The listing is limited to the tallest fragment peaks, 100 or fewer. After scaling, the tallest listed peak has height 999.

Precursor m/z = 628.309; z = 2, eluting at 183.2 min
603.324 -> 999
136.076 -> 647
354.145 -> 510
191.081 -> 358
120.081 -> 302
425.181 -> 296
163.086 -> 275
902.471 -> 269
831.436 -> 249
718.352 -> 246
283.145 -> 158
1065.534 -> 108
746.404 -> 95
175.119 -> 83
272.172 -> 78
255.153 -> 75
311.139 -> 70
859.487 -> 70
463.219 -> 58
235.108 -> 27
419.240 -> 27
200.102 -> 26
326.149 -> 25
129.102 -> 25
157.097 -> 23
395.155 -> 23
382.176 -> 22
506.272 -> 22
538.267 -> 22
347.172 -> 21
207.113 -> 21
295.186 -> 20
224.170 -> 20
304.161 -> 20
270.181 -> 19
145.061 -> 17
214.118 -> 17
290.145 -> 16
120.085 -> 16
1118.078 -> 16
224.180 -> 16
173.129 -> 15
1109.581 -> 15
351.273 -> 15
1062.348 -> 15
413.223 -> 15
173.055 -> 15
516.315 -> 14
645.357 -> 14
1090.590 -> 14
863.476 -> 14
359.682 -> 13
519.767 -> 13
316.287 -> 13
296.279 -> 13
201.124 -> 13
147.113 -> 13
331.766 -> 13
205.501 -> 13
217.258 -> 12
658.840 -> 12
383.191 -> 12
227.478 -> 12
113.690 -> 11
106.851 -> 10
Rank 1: (carb)-FYALDPSFPR, 99%
PTMs: carbamylation on the N-terminus
Molecular formula: C60H82N14O16
Intensity explained: 81%
Cleavages seen: 9 of 9
Assigned peaks: imm. F (120.081); imm. Y (136.076); a1 (163.086); y1 (175.119); b1 (191.081); int YA-CO (207.113); int YA (235.108); y2 (272.172); a2 (326.149); b2 (354.145); y6++ (359.682); y3 (419.240); b3 (425.181); int YALD (463.219); y4 (506.272); b4 (538.267); y5 (603.324); y6 (718.352); y7 (831.436); y8 (902.471); y9 (1065.534)

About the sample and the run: The sample is from Homo sapiens. Recorded for this sample: material: cells; strain: 143B.TK- and its rho0 derivative (mixed); method: SILAC labelling, Q Exactive; silac mix: rho0 cells versus parental 143B.TK- cells. The protein sample was treated with trypsin for digestion. MS/MS fragmentation: HCD.